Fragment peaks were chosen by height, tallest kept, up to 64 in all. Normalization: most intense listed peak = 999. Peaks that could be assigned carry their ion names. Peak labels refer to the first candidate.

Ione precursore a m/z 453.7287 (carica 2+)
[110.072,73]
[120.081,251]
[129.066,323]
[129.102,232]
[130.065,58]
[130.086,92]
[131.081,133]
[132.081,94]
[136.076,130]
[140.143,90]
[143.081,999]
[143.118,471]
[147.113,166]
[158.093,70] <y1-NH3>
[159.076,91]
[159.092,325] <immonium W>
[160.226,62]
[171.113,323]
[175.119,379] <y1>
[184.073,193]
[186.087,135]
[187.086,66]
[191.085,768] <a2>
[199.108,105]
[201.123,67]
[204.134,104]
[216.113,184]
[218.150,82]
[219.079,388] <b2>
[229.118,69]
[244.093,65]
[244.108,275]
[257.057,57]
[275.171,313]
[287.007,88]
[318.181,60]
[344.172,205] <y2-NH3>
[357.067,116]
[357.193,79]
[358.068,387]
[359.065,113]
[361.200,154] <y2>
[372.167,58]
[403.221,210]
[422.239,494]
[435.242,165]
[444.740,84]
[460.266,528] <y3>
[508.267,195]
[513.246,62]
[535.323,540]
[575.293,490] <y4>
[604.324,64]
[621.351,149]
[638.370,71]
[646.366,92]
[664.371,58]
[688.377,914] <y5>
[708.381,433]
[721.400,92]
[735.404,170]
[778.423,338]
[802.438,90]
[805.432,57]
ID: SMLDVWR
Assignment confidence: high, 99%
PTMs: none
Chemical formula: C40H63N11O11S
Monoisotopic mass: 905.4429 Da
Precursor error: -0.1 ppm
Bond coverage: 5 of 6
Source protein: Uncharacterized conserved protein (A0A0F7STM5)
Protein positions: 483-489
Organism: Phaffia rhodozyma
Probable co-eluting peptide: TPSLFWR (2+), giving b2 199.108, y3 508.267, y4 621.351, y5 708.381, y6 805.432

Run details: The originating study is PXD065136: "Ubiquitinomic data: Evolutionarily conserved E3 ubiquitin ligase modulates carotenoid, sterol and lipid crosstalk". The sample material stems from Phaffia rhodozyma. Experimental condition: strain: CBS 6938; genotype: wild type; material: cells; time: 12 h culture; extract: K-ε-GG ubiquitin remnant peptide enrichment. The protease here was trypsin. Instrument and fragmentation method: Q Exactive HF-X, HCD.